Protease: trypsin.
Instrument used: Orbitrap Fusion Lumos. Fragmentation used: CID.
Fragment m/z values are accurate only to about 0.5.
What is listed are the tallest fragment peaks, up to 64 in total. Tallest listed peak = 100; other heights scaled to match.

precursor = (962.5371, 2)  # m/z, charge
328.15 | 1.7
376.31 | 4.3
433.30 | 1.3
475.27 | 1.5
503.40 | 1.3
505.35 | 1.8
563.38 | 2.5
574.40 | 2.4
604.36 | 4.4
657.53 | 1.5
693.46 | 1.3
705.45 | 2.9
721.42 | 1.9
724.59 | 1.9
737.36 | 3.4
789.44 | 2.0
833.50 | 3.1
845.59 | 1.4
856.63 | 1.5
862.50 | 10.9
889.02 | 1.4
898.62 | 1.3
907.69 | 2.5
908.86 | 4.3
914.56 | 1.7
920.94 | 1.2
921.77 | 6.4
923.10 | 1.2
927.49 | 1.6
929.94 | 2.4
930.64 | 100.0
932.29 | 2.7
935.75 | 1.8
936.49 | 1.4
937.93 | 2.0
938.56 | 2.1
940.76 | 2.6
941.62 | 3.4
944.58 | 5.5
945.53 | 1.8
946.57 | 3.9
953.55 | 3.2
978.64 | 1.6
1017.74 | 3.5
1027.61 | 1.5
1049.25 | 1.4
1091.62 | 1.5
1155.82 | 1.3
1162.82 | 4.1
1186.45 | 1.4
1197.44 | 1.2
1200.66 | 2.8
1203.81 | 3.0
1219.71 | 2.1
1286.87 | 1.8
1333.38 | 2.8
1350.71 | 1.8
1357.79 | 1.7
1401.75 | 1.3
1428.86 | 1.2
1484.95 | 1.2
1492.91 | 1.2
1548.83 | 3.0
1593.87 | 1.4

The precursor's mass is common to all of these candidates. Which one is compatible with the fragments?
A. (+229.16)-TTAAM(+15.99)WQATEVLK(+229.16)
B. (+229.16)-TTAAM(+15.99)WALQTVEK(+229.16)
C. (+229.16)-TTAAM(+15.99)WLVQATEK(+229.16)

Choice B, (+229.16)-TTAAM(+15.99)WALQTVEK(+229.16).

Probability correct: 99%
Interpreted peaks: 376.31: y1; 505.35: y2; 574.40: b4; 604.36: y3; 705.45: y4; 833.50: y5; 946.57: y6; 953.55: precursor-H2O^2; 1017.74: y7; 1091.62: b8; 1203.81: y8; 1219.71: b9; 1548.83: b12